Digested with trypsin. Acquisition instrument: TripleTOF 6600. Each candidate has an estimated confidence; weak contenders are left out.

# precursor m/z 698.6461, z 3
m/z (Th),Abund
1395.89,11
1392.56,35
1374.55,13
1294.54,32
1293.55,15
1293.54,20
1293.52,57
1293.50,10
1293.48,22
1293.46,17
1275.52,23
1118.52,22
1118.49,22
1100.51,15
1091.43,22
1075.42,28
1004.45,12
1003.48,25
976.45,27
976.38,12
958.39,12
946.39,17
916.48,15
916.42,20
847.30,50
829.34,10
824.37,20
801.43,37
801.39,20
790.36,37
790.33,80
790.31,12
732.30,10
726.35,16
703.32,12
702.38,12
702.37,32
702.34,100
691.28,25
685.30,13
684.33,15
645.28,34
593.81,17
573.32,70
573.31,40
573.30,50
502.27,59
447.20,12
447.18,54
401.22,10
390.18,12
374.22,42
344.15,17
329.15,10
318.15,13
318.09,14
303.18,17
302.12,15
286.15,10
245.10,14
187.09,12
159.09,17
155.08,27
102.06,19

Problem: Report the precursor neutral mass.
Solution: Result 2092.916 Da; calc: (m/z − 1.00728) × 3.

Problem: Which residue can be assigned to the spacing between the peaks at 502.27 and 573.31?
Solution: The spacing comes out at 71.04. That corresponds to alanine (A), residue mass 71.04.

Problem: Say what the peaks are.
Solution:
| m/z | ion |
|---|---|
| 102.06 | E immonium |
| 155.08 | b2 |
| 159.09 | W immonium |
| 245.10 | internal PM(ox) |
| 286.15 | y2-NH3 |
| 302.12 | internal WD |
| 303.18 | y2 |
| 318.15 | b3 |
| 329.15 | internal EAQ |
| 374.22 | y3 |
| 401.22 | y7 2+ |
| 447.18 | b4 |
| 502.27 | y4 |
| 573.31 | y5 |
| 645.28 | internal PM(ox)VWD |
| 684.33 | y6-H2O |
| 685.30 | y6-NH3 |
| 691.28 | b6 |
| 702.34 | y6 |
| 726.35 | b7-CH4SO |
| 732.30 | internal PM(ox)VWDS |
| 790.33 | b7 |
| 801.43 | y7 |
| 824.37 | y14 2+ |
| 916.48 | y8 |
| 958.39 | b8-H2O |
| 976.45 | b8 |
| 1003.48 | y9 |
| 1091.43 | b9 |
| 1100.51 | y10-H2O |
| 1118.52 | y10 |
| 1275.52 | b11-H2O |
| 1293.52 | b11 |
| 1294.54 | b11 M+1 |
| 1374.55 | b12-H2O |
| 1392.56 | b12 |

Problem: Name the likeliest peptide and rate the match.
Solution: GPYEPM(ox)VWDSDVEAQAQR
Confidence in the match: 99%

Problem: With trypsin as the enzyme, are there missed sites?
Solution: It has none.

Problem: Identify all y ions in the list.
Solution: y2, y3, y4, y5, y6, y7, y8, y9, y10 and y14.

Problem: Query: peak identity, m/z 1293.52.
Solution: The signal at m/z 1293.52 corresponds to b11, namely the first 11 residues (GPYEPMVWDSD), charge 1+.